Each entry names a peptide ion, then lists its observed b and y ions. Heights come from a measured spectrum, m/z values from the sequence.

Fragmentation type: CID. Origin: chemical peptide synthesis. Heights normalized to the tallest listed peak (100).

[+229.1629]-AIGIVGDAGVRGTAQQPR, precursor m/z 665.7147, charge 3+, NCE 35
272.17 1 y2
301.21 2 b1
414.29 2 b2
471.31 2 b3
570.82 100 y11 2+
584.40 6 b4
599.33 1 y5
619.87 2 b11 2+
683.47 3 b5
706.37 1 y14 2+
734.43 1 b14 2+
740.49 1 b6
757.40 6 y7
791.43 6 y16 2+
798.46 4 b15 2+
847.97 8 y17 2+
855.51 31 b7
862.49 8 b16 2+
911.01 1 b17 2+
983.57 1 b9

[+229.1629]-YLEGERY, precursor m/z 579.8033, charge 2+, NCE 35
182.08 6 y1
262.63 1 y4 2+
327.15 4 y5 2+
338.18 38 y2
393.23 24 b1
467.22 7 y3
489.27 100 b6 2+
506.32 27 b2
524.25 74 y4
635.36 97 b3
653.29 13 y5
692.38 15 b4
766.37 28 y6
821.42 80 b5
977.53 2 b6

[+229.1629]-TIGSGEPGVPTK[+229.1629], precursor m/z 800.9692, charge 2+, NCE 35
331.22 10 b1
376.28 29 y1
414.26 3 y6 2+
444.30 12 b2
477.32 4 y2
501.32 8 b3
574.38 100 y3
579.32 2 y10 2+
588.36 10 b4
635.86 3 y11 2+
645.38 11 b5
673.44 8 y4
730.47 5 y5
774.42 90 b6
827.52 78 y6
871.47 5 b7
928.49 20 b8
956.56 3 y7
1013.58 9 y8
1027.56 67 b9
1100.61 9 y9
1124.61 1 b10
1157.64 21 y10
1225.66 11 b11
1270.72 7 y11

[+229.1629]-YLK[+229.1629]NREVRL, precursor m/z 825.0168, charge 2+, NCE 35
387.27 33 y3
516.31 4 y4
567.36 4 b5 2+
631.88 7 b6 2+
672.42 4 y5
681.42 11 b7 2+
759.47 100 b8 2+
786.46 19 y6
863.58 4 b3
977.62 7 b4
1133.72 7 b5
1262.76 56 b6
1361.83 7 b7

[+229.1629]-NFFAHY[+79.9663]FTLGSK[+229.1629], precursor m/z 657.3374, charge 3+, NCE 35
317.21 1 y4 2+
344.21 3 b1
376.28 40 y1
423.73 26 b5 2+
441.27 2 y6 2+
463.31 28 y2
491.28 4 b2
520.33 100 y3
545.24 65 b6 2+
562.78 4 y7 2+
618.78 83 b7 2+
631.31 32 y8 2+
633.41 47 y4
638.35 24 b3
666.83 3 y9 2+
669.30 32 b8 2+
709.39 31 b4
725.84 24 b9 2+
734.46 31 y5
740.37 7 y10 2+
754.35 25 b10 2+
797.87 6 b11 2+
813.90 4 y11 2+
846.45 10 b5
881.53 21 y6
1089.48 2 b6
1124.56 6 y7

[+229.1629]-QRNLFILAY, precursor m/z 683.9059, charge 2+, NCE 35
253.12 2 y2
371.23 2 b4 2+
444.77 14 b5 2+
501.31 39 b6 2+
514.33 1 b2
557.85 83 b7 2+
593.37 100 b8 2+
741.46 2 b4
888.53 7 b5
1001.61 12 b6
1009.58 1 y8
1114.69 6 b7
1185.73 2 b8

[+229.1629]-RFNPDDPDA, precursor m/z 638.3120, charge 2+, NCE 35
302.13 2 y3
430.23 8 b5 2+
487.75 100 b6 2+
593.79 17 b8 2+
629.24 1 y6
859.46 1 b5
974.49 5 b6

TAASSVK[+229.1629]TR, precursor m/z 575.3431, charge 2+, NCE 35
173.09 21 b2
175.12 27 y1
244.13 17 b3
276.17 11 y2
331.16 9 b4
366.75 18 y4 2+
410.27 29 y5 2+
418.19 7 b5
437.76 5 b7 2+
453.78 31 y6 2+
488.29 14 b8 2+
489.30 100 y7 2+
517.26 16 b6
524.82 72 y8 2+
633.42 36 y3
732.49 26 y4
819.52 35 y5
874.52 33 b7
906.56 42 y6
975.57 50 b8
977.59 56 y7
1048.63 2 y8

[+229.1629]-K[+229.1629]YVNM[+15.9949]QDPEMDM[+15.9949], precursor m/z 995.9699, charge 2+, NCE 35
412.12 1 y3
587.43 4 b1
619.85 4 b6 2+
638.22 26 y5
677.37 42 b7 2+
750.49 3 b2
753.24 2 y6
790.41 12 b9 2+
849.56 5 b3
855.93 9 b10 2+
881.30 21 y7
913.45 44 b11 2+
963.60 100 b4
1110.64 2 b5
1142.38 1 y9
1238.70 3 b6
1353.72 35 b7

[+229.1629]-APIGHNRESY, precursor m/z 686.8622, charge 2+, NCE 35
301.21 39 b1
334.65 1 y5 2+
353.22 3 b5 2+
398.16 4 y3
403.18 1 y6 2+
410.24 4 b6 2+
431.69 1 y7 2+
488.29 16 b7 2+
511.34 9 b3
536.76 21 y9 2+
552.81 16 b8 2+
554.26 7 y4
568.37 11 b4
596.33 16 b9 2+
668.30 24 y5
705.42 7 b5
805.36 5 y6
819.47 5 b6
862.38 14 y7
975.57 4 b7
1072.52 100 y9

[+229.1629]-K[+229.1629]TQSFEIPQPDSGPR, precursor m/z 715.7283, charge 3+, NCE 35
329.19 1 y3
344.74 1 b2 2+
408.77 5 b3 2+
416.23 43 y4
427.21 4 y8 2+
452.29 6 b4 2+
587.43 2 b1
590.34 100 b6 2+
628.30 14 y6
646.88 79 b7 2+
688.48 3 b2
695.41 33 b8 2+
756.36 2 y7
759.44 9 b9 2+
816.53 1 b3
853.42 55 y8
865.48 23 b11 2+
909.00 2 b12 2+
937.51 1 b13 2+
966.50 7 y9
986.03 2 b14 2+
1095.54 3 y10
1179.68 6 b6
1242.61 2 y11
1292.76 16 b7
1329.64 2 y12

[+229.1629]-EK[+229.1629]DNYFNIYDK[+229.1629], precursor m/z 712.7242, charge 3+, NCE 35
358.74 3 b2 2+
359.21 4 b1
376.28 45 y1
416.25 47 b3 2+
473.27 17 b4 2+
491.30 16 y2
554.81 17 b5 2+
628.34 35 b6 2+
653.34 8 y8 2+
654.37 58 y3
685.36 100 b7 2+
741.90 50 b8 2+
767.45 18 y4
823.43 10 b9 2+
831.50 8 b3
880.95 30 b10 2+
881.49 53 y5
889.48 11 y10 2+
945.54 3 b4
1028.56 12 y6
1108.60 3 b5
1305.67 12 y8
1369.72 2 b7
1420.69 1 y9

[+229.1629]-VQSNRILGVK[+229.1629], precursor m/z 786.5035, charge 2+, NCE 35
329.24 26 b1
376.28 100 y1
407.74 6 b5 2+
457.30 18 b2
457.82 6 y6 2+
464.28 6 b6 2+
475.34 15 y2
514.84 9 y7 2+
532.37 59 y3
544.33 9 b3
549.34 15 b8 2+
558.36 6 y8 2+
598.87 29 b9 2+
622.39 12 y9 2+
645.45 41 y4
658.37 18 b4
758.53 74 y5
814.47 29 b5
914.63 12 y6
927.56 15 b6
1028.68 9 y7
1040.64 44 b7
1097.66 18 b8
1115.71 21 y8
1196.73 71 b9
1243.77 41 y9